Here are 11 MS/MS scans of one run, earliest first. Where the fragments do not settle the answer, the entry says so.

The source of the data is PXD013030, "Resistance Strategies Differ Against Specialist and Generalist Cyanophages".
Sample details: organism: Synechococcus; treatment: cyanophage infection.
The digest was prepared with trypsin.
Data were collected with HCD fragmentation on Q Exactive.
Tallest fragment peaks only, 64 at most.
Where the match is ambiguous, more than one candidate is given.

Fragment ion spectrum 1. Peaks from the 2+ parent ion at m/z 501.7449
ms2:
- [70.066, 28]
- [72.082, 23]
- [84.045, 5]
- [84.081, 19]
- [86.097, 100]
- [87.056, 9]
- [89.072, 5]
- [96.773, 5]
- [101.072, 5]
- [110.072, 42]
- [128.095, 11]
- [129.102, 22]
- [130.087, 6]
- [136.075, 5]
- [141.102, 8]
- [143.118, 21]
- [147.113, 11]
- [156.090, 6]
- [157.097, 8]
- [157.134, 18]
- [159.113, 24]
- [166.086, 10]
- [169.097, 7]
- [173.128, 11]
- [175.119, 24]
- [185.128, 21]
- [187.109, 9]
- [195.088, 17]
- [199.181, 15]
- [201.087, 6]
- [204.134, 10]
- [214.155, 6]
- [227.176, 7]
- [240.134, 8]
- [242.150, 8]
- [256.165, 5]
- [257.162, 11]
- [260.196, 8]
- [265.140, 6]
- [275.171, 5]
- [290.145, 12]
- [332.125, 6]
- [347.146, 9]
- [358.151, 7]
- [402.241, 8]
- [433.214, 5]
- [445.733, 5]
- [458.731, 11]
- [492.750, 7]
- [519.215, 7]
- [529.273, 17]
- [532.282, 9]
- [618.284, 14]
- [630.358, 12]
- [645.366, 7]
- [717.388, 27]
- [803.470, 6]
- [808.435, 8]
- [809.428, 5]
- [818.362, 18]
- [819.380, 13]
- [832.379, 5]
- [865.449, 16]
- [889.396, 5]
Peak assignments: 175.119 = y(1)+ +R, 290.145 = y(2)+ +D, 519.215 = y(4)+ +NN(deam), 618.284 = y(5)+ +V, 818.362 = y(7)+ +AE, 889.396 = y(8)+ +A, 185.128 = b(2)+ +LA, 256.165 = b(3)+ +A, 157.134 = a(2)+, 72.082 = imm V, 84.045 = imm E-H2O, 86.097 = imm L/I, 87.056 = imm N
Rank 1: LAAEVNN(deam)DR
Posterior probability: 0.80
Other candidates: LAAEVN(deam)NDR (0.15)

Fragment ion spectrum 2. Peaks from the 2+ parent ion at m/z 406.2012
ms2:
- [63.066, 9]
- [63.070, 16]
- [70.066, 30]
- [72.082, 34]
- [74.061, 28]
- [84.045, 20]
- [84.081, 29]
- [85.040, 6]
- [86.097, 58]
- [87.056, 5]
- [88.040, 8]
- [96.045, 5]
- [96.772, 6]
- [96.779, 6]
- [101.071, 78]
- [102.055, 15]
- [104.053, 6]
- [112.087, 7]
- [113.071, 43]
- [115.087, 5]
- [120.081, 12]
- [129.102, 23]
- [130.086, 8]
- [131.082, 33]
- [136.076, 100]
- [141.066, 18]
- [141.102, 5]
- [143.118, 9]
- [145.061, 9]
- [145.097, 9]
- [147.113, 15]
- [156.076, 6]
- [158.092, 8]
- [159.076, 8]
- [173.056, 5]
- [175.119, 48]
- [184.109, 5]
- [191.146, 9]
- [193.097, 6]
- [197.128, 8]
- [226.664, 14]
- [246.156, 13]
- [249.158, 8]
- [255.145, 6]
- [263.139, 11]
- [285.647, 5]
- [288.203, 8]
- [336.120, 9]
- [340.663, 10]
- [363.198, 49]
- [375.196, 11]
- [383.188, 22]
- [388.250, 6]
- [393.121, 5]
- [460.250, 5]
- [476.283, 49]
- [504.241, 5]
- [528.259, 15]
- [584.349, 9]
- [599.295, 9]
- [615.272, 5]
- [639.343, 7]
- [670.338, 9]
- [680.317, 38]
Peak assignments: 175.119 = y(1)+ +R, 363.198 = y(3)+ +ST, 476.283 = y(4)+ +L, 639.343 = y(5)+ +Y, 173.056 = b(2)+ +DG, 336.120 = b(3)+ +Y, 158.092 = y(1)-NH3+, 88.040 = a(1)+, 145.061 = a(2)+, 74.061 = imm T, 86.097 = imm L/I, 112.087 = imm R-NH3, 136.076 = imm Y
Rank 1: DGYLSTR
Posterior probability: 0.85
Other candidates: anything else (0.15)
Formula: C34H54N10O13; Stretches of unproven order: D1-G2, S5-T6

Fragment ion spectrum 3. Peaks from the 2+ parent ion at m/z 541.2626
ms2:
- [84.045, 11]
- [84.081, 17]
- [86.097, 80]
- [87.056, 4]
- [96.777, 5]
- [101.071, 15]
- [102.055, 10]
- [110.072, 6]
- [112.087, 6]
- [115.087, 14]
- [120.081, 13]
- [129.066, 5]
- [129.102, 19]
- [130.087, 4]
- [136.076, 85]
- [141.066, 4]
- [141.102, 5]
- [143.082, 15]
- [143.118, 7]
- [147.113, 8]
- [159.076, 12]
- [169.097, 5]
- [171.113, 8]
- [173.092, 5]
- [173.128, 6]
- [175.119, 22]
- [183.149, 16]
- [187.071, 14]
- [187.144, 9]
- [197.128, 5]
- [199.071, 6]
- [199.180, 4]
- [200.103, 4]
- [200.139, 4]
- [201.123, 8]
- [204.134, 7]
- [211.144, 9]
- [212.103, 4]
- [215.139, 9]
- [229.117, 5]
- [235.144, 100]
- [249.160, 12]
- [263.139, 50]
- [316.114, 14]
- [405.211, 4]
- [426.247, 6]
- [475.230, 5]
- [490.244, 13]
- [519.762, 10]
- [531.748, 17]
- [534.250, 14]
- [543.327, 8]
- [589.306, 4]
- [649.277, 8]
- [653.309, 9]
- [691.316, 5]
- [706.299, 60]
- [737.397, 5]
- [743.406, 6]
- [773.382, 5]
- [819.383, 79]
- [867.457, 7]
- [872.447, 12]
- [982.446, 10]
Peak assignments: 175.119 = y(1)+ +R, 405.211 = y(3)+ +TT(fo), 534.250 = y(4)+ +E, 649.277 = y(5)+ +D, 706.299 = y(6)+ +G, 819.383 = y(7)+ +L, 982.446 = y(8)+ +Y, 263.139 = b(2)+ +VY, 235.144 = a(2)+, 143.118 = int(LG-CO), 171.113 = int(LG), 84.045 = imm E-H2O, 86.097 = imm L/I, 102.055 = imm E, 112.087 = imm R-NH3, 136.076 = imm Y
Rank 1: VYLGDETT(fo)R
Posterior probability: 0.45
Other candidates: VYLGDET(fo)TR (0.45)

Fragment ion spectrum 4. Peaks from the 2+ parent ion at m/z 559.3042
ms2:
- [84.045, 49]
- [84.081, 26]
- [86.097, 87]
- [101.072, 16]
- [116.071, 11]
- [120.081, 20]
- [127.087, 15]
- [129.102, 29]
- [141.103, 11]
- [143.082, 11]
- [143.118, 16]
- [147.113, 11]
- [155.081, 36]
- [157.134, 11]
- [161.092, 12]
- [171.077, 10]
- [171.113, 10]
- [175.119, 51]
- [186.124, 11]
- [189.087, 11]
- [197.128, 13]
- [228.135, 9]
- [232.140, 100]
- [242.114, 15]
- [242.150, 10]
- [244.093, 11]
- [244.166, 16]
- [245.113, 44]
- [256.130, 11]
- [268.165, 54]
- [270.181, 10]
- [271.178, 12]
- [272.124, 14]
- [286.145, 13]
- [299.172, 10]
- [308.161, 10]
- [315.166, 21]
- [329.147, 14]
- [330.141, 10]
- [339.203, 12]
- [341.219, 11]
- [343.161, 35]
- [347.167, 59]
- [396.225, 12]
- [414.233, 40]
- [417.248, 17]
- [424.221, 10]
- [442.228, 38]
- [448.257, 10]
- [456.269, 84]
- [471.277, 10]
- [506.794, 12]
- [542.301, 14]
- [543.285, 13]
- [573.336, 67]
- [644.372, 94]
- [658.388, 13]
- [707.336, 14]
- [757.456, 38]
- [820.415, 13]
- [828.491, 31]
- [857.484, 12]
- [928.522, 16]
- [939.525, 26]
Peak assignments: 175.119 = y(1)+ +R, 417.248 = y(3)+ +EL, 658.388 = y(5)+ +QL, 857.484 = y(7)+ +AQ, 928.522 = y(8)+ +A, 189.087 = b(2)+ +ST, 271.178 = y(2)-NH3+, 171.077 = b(2)-H2O+, 242.114 = b(3)-H2O+, 161.092 = a(2)+, 84.045 = imm E-H2O, 86.097 = imm L/I, 101.072 = imm Q
Rank 1: STAAQQLELR at M+1
Posterior probability: 0.75
Other candidates: anything else (0.25)

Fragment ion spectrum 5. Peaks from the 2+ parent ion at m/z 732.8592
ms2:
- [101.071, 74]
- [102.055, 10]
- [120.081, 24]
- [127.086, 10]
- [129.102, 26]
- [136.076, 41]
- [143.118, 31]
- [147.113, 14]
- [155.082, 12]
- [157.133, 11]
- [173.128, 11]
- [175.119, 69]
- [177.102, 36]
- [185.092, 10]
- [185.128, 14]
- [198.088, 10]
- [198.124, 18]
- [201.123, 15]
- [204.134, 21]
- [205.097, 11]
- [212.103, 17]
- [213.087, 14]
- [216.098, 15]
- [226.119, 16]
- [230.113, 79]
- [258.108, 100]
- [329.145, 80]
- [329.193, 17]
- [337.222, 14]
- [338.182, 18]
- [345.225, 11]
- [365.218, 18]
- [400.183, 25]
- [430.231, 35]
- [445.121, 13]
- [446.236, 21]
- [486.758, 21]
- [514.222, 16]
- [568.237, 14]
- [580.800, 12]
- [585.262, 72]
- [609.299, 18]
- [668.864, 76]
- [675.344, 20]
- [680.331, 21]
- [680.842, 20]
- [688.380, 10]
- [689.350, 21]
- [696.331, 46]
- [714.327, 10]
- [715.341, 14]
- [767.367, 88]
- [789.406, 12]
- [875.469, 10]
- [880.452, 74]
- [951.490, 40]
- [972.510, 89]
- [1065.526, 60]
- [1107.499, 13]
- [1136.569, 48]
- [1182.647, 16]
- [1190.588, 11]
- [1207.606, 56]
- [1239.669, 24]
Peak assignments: 175.119 = y(1)+ +R, 446.236 = y(4)+ +GVD, 609.299 = y(5)+ +Y, 696.331 = y(6)+ +S, 767.367 = y(7)+ +A, 880.452 = y(8)+ +L, 951.490 = y(9)+ +A, 1065.526 = y(10)+ +N, 1136.569 = y(11)+ +A, 1207.606 = y(12)+ +A, 258.108 = b(2)+ +(cam)-AE, 329.145 = b(3)+ +A, 400.183 = b(4)+ +A, 514.222 = b(5)+ +N, 585.262 = b(6)+ +A, 1190.588 = y(12)-NH3+, 568.237 = b(6)-NH3+, 680.331 = b(7)-H2O+, 101.071 = a(1)+, 230.113 = a(2)+, 157.133 = int(AL-CO), 185.128 = int(AL), 102.055 = imm E, 136.076 = imm Y
Rank 1: (cam)-AEAANALASYGVDR
Posterior probability: 0.60
Other candidates: AE(cam)AANALASYGVDR (0.15); anything else (0.25)

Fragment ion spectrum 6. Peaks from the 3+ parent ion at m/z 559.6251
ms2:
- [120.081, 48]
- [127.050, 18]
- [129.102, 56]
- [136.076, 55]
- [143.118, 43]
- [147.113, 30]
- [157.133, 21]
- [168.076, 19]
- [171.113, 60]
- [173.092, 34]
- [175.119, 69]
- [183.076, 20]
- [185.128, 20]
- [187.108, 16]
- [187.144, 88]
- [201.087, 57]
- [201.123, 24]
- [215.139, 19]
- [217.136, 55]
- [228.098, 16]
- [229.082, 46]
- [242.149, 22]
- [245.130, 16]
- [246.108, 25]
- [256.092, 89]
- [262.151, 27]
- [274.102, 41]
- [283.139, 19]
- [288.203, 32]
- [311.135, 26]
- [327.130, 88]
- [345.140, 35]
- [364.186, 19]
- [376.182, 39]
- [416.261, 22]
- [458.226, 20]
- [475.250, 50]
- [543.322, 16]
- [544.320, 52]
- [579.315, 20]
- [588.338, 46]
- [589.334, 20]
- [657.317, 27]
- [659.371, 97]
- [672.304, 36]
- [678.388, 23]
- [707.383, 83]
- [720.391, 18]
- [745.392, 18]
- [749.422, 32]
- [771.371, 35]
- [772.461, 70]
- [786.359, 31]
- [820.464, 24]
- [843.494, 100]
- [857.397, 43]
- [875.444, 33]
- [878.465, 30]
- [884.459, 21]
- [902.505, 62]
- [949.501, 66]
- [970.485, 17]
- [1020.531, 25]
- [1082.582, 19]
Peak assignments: 175.119 = y(1)+ +R, 288.203 = y(2)+ +I, 416.261 = y(3)+ +Q, 544.320 = y(4)+ +Q, 707.383 = y(5)+ +Y, 820.464 = y(6)+ +L, 657.317 = b(6)+, 786.359 = b(7)+ +E, 857.397 = b(8)+ +A, 970.485 = b(9)+ +L, 136.076 = imm Y
Rank 1: KE(cam)AEAAEALYQQIR
Posterior probability: 0.25
Other candidates: KEAE(cam)AAEALYQQIR (0.25); KEAEAAE(cam)ALYQQIR (0.10); anything else (0.40)

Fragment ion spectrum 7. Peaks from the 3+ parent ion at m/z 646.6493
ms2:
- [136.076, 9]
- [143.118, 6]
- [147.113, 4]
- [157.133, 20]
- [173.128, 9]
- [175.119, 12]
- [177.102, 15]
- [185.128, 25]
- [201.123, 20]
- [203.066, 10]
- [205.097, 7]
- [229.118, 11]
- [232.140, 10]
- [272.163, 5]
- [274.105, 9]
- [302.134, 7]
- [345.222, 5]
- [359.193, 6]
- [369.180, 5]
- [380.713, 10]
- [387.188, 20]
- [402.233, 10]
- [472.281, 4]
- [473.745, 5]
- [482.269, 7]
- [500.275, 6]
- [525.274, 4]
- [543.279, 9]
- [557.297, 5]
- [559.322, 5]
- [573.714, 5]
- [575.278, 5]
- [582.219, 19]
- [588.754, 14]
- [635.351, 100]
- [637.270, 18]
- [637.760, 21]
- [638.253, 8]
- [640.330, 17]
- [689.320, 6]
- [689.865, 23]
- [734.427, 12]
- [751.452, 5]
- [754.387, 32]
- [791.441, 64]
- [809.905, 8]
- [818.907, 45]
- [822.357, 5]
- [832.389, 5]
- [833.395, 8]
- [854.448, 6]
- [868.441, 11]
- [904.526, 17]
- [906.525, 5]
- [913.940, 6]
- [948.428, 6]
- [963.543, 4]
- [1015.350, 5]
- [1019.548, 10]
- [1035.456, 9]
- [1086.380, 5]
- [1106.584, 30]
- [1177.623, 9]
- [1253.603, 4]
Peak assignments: 175.119 = y(1)+ +R, 380.713 = y(6)++, 640.330 = y(10)++, 689.865 = y(11)++ +V, 754.387 = y(12)++ +E, 818.907 = y(13)++ +E, 868.441 = y(14)++ +V, 203.066 = b(2)+ +SD, 302.134 = b(3)+ +V, 822.357 = b(7)+, 809.905 = y(13)-H2O++, 136.076 = imm Y
Rank 1: SDVEEVYLAD(cam)RPANFR
Posterior probability: 0.55
Other candidates: anything else (0.45)

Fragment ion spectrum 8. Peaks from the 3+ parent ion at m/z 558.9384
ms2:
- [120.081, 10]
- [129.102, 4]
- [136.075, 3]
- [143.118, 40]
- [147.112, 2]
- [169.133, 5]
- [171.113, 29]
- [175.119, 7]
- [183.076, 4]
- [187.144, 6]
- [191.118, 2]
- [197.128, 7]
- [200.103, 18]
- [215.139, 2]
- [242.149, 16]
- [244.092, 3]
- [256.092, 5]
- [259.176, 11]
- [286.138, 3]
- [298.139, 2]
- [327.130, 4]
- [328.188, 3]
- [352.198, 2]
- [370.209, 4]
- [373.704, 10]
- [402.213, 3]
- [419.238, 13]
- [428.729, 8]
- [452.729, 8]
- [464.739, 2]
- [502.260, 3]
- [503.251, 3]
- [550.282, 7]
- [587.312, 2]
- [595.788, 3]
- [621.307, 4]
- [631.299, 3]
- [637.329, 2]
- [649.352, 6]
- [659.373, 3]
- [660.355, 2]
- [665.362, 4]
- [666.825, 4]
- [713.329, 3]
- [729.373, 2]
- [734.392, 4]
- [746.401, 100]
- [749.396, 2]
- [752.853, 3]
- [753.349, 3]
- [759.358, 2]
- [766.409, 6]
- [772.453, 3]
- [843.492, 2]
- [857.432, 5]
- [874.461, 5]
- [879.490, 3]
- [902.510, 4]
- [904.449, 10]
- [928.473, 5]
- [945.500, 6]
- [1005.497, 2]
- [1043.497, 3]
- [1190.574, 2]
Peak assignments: 175.119 = y(1)+ +R, 621.307 = y(5)+, 734.392 = y(6)+ +L, 928.473 = y(8)+ +GH, 464.739 = y(8)++, 1043.497 = y(9)+ +D, 1190.574 = y(10)+ +F, 595.788 = y(10)++, 631.299 = y(11)++ +A, 666.825 = y(12)++ +A, 752.853 = y(14)++ +GD, 171.113 = b(1)+ +(cam)-L, 143.118 = a(1)+, 244.092 = int(GDA), 120.081 = imm F, 753.349 = y(14)++ iso1
Rank 1: (cam)-LGDAAFDGHLNFNAR
Posterior probability: 0.40
Other candidates: LGD(cam)AAFDGHLNFNAR (0.25); anything else (0.35)

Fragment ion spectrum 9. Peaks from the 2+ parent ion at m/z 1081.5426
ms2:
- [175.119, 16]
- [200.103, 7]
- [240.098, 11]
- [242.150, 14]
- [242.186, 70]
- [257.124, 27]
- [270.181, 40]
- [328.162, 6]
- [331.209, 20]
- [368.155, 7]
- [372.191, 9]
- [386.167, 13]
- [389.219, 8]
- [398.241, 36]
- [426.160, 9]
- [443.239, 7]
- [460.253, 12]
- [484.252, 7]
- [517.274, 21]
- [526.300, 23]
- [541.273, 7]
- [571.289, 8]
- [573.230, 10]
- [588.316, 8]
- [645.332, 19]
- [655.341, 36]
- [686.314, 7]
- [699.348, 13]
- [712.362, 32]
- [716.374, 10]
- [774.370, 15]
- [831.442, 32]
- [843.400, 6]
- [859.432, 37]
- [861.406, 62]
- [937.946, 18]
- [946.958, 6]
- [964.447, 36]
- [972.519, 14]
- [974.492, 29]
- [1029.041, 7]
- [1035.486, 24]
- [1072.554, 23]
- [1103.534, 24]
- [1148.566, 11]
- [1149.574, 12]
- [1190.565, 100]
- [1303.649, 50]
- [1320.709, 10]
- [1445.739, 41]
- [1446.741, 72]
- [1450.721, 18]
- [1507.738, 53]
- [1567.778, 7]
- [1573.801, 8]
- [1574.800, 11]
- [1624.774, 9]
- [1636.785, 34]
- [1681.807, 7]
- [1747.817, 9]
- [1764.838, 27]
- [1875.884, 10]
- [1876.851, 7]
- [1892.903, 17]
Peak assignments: 175.119 = y(1)+ +R, 331.209 = y(3)+ +GV, 460.253 = y(4)+ +E, 517.274 = y(5)+ +G, 645.332 = y(6)+ +Q, 774.370 = y(7)+ +E, 861.406 = y(8)+ +S, 974.492 = y(9)+ +I, 1103.534 = y(10)+ +E, 1190.565 = y(11)+ +S, 1303.649 = y(12)+ +I, 1450.721 = y(13)+ +F, 1507.738 = y(14)+ +G, 1636.785 = y(15)+ +E, 1764.838 = y(16)+ +Q, 1892.903 = y(17)+ +Q, 946.958 = y(17)++, 270.181 = b(2)+ +(cam)-VL, 398.241 = b(3)+ +Q, 526.300 = b(4)+ +Q, 655.341 = b(5)+ +E, 712.362 = b(6)+ +G, 859.432 = b(7)+ +F, 972.519 = b(8)+ +I, 843.400 = y(8)-H2O+, 1747.817 = y(16)-NH3+, 1875.884 = y(17)-NH3+, 937.946 = y(17)-H2O++, 242.186 = a(2)+, 831.442 = a(7)+, 242.150 = int(LQ), 257.124 = int(QQ), 368.155 = int(QQE-H2O), 386.167 = int(QQE)
Rank 1: (cam)-VLQQEGFISEISEQGEGVR
Posterior probability: 0.75
Other candidates: anything else (0.25)

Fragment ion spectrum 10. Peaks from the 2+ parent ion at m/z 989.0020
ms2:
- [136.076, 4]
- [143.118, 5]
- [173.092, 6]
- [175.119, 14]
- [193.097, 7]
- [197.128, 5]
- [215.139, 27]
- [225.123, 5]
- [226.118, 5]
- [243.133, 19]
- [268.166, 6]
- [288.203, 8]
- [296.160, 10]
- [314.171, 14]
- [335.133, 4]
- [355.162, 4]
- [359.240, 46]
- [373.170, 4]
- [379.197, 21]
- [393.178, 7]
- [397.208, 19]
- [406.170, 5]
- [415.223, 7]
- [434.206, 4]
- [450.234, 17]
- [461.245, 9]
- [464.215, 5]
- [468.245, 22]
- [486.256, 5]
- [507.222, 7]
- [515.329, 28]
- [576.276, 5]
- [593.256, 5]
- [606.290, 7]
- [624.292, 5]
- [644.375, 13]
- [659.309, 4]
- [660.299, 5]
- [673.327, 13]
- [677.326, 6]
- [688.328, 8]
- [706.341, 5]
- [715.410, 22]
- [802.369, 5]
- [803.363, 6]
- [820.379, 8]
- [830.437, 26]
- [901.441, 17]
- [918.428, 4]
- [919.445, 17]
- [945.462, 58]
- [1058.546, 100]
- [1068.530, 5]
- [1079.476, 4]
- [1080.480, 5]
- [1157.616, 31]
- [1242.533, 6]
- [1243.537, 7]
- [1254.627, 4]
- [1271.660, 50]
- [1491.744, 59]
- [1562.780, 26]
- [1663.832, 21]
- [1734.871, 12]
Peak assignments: none made
Rank 1: no peptide assigned

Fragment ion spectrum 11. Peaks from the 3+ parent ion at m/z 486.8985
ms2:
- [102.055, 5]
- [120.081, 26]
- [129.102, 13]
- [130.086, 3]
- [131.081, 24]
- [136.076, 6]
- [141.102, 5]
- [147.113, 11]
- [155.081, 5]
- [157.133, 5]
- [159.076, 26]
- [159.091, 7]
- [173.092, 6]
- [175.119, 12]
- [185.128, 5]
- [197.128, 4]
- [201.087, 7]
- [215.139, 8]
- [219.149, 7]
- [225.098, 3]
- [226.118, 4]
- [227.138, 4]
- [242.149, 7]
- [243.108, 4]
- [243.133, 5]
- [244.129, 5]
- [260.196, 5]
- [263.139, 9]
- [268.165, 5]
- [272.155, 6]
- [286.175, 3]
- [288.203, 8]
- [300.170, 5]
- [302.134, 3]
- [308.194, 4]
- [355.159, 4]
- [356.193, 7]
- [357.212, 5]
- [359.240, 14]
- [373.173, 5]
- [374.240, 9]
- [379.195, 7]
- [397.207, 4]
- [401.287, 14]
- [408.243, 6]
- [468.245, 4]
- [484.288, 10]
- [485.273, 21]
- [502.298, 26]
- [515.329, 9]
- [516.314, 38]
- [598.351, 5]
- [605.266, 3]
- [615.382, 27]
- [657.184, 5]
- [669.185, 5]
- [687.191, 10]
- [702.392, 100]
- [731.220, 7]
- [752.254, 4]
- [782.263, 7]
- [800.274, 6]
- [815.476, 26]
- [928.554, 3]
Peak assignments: 147.113 = y(1)+ +K, 260.196 = y(2)+ +L, 374.240 = y(3)+ +N, 502.298 = y(4)+ +Q, 615.382 = y(5)+ +L, 308.194 = y(5)++, 159.076 = b(2)+ +AS, 731.220 = b(7)+, 129.102 = y(1)-H2O+, 130.086 = y(1)-NH3+, 357.212 = y(3)-NH3+, 484.288 = y(4)-H2O+, 485.273 = y(4)-NH3+, 598.351 = y(5)-NH3+, 131.081 = a(2)+, 356.193 = int(LQN), 120.081 = imm F
Rank 1: ASFTAEALLQNLK plus an iron(III) ion in place of three protons (+52.911 Da), site not determined
Posterior probability: 0.90